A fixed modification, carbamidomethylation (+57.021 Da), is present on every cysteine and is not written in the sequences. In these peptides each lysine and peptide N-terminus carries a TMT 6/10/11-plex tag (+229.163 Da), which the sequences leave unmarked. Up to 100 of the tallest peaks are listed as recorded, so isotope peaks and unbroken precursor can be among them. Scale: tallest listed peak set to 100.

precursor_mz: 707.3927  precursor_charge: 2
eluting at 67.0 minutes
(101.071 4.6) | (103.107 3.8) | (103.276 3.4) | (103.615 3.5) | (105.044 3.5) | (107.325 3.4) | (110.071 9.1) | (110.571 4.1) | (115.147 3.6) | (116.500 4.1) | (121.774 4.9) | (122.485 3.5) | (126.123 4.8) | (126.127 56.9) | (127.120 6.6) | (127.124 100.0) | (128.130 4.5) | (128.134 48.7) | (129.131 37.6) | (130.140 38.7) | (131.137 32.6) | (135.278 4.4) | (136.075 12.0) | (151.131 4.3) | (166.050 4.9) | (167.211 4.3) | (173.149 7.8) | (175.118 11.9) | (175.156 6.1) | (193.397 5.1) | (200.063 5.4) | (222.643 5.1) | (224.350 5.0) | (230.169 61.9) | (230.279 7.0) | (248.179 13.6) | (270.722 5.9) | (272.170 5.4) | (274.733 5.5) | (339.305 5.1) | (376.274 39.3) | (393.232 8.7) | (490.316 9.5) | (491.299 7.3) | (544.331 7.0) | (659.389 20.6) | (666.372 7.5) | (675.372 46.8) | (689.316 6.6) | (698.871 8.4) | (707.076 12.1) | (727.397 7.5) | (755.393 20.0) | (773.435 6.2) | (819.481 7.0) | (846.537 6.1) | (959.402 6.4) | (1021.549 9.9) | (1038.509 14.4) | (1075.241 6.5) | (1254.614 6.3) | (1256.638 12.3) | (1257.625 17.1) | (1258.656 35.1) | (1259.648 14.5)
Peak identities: 126.123 [reporter]; 126.127 [reporter]; 127.120 [reporter]; 127.124 [reporter]; 128.130 [reporter]; 128.134 [reporter]; 129.131 [reporter]; 130.140 [reporter]; 131.137 [reporter]; 136.075 [immonium Y]; 230.169 [whole tag]; 376.274 [y1]; 393.232 [b1]; 491.299 [y2]; 544.331 [y3-H2O]; 659.389 [y4]; 698.871 [p-NH3++]; 727.397 [a4]; 755.393 [b4]; 773.435 [y5]; 1021.549 [y7]; 1038.509 [b7]
Peptide call: YTFNPADK [98%]
Modifications: only the fixed ones
Molecular formula: C60[13C]8H102N12[15N]2O18
Theoretical neutral mass: 1412.7706 Da
Bond coverage: 5 of 7
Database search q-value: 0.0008
Taxon: Felis catus
Measured neutral mass: 1412.771 Da
Residues the ladder does not order: T2-F3, P5-A6

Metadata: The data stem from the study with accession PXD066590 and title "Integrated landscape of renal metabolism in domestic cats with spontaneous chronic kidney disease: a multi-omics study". Species sampled: Felis catus. Sample conditions: material: kidney cortex. Protein cleavage by trypsin. The peptides were measured on Orbitrap Fusion Lumos.